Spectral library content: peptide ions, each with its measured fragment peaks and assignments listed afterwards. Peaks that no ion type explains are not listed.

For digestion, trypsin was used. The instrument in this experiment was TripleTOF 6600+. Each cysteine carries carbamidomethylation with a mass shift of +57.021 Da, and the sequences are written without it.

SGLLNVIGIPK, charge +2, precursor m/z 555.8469
mz 129.104 abund 19 y1-18
mz 244.165 abund 100 y2
mz 258.142 abund 75 b3
mz 371.235 abund 19 b4
mz 414.267 abund 19 y4
mz 468.245 abund 27 b5-17
mz 527.359 abund 19 y5
mz 567.314 abund 38 b6-17
mz 584.343 abund 13 b6
mz 626.418 abund 19 y6
mz 740.465 abund 76 y7
mz 850.490 abund 13 b9-17
mz 853.552 abund 66 y8
mz 867.523 abund 13 b9
mz 966.641 abund 19 y9
Match confidence: firm

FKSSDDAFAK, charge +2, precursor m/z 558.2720
mz 129.102 abund 96 y1-18
mz 147.110 abund 12 y1
mz 201.126 abund 16 y2-17
mz 218.148 abund 12 y2
mz 276.172 abund 31 b2
mz 363.198 abund 19 b3
mz 436.260 abund 12 y4
mz 565.272 abund 8 b5
mz 840.370 abund 100 y8
mz 968.474 abund 16 y9
mz 969.433 abund 4 b9
Match confidence: firm